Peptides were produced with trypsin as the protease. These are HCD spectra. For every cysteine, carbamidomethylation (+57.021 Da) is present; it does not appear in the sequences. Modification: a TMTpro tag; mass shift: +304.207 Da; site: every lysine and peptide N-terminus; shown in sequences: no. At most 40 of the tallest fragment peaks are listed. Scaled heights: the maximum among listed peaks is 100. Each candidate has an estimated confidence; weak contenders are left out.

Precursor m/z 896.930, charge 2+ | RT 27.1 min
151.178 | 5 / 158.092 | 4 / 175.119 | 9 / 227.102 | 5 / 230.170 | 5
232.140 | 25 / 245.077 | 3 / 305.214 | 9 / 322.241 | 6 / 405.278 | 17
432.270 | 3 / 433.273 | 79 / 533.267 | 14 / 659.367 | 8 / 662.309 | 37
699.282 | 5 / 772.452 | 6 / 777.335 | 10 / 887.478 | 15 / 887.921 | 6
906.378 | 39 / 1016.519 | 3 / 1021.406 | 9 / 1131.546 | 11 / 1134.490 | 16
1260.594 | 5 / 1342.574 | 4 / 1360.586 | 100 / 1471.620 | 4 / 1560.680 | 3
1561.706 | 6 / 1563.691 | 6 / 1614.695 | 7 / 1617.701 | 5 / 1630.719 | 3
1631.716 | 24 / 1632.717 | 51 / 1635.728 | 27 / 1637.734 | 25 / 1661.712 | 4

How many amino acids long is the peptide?
Its length is 13 residues.

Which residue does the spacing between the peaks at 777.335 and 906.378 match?
The two peaks differ by 129.043; this matches glutamate (E), residue mass 129.043.

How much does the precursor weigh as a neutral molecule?
The calculation (m/z − 1.00728) × 2 returns 1791.845 Da.

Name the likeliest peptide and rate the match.
QPELDEDETAEGR
Confidence: firm, 99%

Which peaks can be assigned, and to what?
1360.586 [y12] | 433.273 [b1] | 906.378 [y8] | 662.309 [y6] | 232.140 [y2] | 405.278 [a1] | 1134.490 [y10] | 887.478 [b5] | 533.267 [y5] | 1131.546 [b7] | 777.335 [y7] | 305.214 [whole tag] | 1021.406 [y9] | 175.119 [y1] | 659.367 [b3] | 1561.706 [b11] | 772.452 [b4] | 887.921 [parent-H2O²⁺] | 699.282 [internal PELDED] | 1260.594 [b8] | 227.102 [internal PE] | 1342.574 [y12-H2O] | 158.092 [y1-NH3] | 1016.519 [b6] | 245.077 [internal DE]